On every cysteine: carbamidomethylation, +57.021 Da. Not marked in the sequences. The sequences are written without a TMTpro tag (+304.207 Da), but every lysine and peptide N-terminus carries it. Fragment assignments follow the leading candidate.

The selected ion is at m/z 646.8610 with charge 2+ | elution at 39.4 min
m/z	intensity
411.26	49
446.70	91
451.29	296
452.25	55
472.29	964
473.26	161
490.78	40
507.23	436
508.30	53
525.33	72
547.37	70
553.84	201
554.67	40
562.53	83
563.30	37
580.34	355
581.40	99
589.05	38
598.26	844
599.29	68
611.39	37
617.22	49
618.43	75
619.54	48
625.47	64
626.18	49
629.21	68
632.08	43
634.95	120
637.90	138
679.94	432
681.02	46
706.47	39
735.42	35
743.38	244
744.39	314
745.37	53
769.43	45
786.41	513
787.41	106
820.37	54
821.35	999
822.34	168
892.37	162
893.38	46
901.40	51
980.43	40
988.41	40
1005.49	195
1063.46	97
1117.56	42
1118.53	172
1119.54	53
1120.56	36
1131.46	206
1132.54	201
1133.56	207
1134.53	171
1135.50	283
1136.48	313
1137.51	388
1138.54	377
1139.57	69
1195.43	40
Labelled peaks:
451.29 → y8^2+
472.29 → y4
473.26 → y4 13C
507.23 → b2
508.30 → b2 13C
617.22 → b3-H2O
637.90 → p-H2O^2+
706.47 → b4
769.43 → y7-NH3
786.41 → y7
787.41 → y7 13C
821.35 → b5
822.34 → b5 13C
892.37 → b6
893.38 → b6 13C
901.40 → y8
988.41 → b7-NH3
1005.49 → b7
1118.53 → b8
1119.54 → b8 13C
Candidate peptides:
#1 SDQADAILR | 99%
Modified residues: only the fixed ones
Formula: C48[13C]7H94N14[15N]2O19
Mass error: +1.4 ppm
Explained intensity: 43%
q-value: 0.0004
Protein match: Interphotoreceptor matrix proteoglycan 2 (IMPG2, Q9BZV3)
Protein positions: 736-744
Species: Homo sapiens

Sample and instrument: The sample is from Homo sapiens. Sample conditions: material: retina (macular punch inferior to fovea); mixed in multiplex: post-mortem interval 12 h and 18 h, 7 donors; fraction: high pH fraction 20% acetonitrile. Digestion protease: trypsin. Acquisition details: instrument Orbitrap Eclipse, fragmentation CID. Fragments were measured at unit resolution, so match them within 0.5 m/z.